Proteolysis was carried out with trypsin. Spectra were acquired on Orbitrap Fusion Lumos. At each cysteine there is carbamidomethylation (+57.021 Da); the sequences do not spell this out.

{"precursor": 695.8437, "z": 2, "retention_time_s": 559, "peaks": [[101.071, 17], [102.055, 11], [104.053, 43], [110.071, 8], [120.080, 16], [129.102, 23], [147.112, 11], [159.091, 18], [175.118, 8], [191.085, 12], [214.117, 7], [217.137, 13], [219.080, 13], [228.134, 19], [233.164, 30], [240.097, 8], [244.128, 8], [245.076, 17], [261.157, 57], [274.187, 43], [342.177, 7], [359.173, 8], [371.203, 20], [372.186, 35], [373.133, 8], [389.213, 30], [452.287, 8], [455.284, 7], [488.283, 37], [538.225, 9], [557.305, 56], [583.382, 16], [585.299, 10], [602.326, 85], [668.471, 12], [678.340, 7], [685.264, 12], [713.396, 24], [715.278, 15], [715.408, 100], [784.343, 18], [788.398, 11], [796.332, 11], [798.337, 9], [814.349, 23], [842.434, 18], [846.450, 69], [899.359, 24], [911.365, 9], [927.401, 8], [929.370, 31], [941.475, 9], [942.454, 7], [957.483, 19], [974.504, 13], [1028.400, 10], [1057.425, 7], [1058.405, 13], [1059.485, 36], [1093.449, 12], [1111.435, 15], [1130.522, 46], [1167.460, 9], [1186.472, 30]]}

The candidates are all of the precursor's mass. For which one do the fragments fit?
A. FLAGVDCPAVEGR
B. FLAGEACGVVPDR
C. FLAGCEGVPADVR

Chosen: C (FLAGCEGVPADVR). For the b and y ions, the match counts are 6 for A, 5 for B and 9 for C.

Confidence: 99%
Peak identities: {"261.157": "b2", "557.305": "y5", "1130.522": "y11", "274.187": "y2", "1059.485": "y10", "372.186": "y3-NH3", "389.213": "b4", "233.164": "a2", "713.396": "y7", "371.203": "b4-H2O", "842.434": "y8", "120.080": "imm(F)", "102.055": "imm(E)", "175.118": "y1"}